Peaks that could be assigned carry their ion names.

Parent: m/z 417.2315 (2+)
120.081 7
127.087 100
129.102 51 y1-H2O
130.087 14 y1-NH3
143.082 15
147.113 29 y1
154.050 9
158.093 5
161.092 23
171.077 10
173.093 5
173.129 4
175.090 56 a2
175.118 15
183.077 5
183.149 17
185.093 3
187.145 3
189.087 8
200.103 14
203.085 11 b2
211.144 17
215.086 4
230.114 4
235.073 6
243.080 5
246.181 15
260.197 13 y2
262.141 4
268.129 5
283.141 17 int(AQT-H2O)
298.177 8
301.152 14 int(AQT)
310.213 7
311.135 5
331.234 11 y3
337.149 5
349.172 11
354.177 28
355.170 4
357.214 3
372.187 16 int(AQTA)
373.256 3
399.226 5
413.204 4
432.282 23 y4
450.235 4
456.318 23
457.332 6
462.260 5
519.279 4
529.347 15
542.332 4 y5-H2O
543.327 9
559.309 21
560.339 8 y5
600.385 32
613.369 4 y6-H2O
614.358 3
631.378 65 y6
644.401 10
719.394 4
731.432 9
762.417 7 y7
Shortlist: {"AMAQTAIK": "almost certain, 99%"}
PTMs: none | Chemical formula: C35H64N10O11S | Calculated mass: 832.4477 Da | Mass error: +0.9 ppm | Explained intensity: 39% | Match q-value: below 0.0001 | Protein match: CUGBP Elav-like family member 1 (CELF1, Q92879) | Protein's organism: Homo sapiens | Order not shown by the fragments: none

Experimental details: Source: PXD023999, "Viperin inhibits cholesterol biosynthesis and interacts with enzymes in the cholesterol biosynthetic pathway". The analysed material came from Homo sapiens. Sample conditions: strain: HEK293T; material: cells; genotype: 3x-FLAG-viperin overexpression; treatment: anti-FLAG pull-down; extract: anti-FLAG immunoprecipitation. Proteins were subjected to digestion with trypsin. Setup: Orbitrap Fusion, HCD.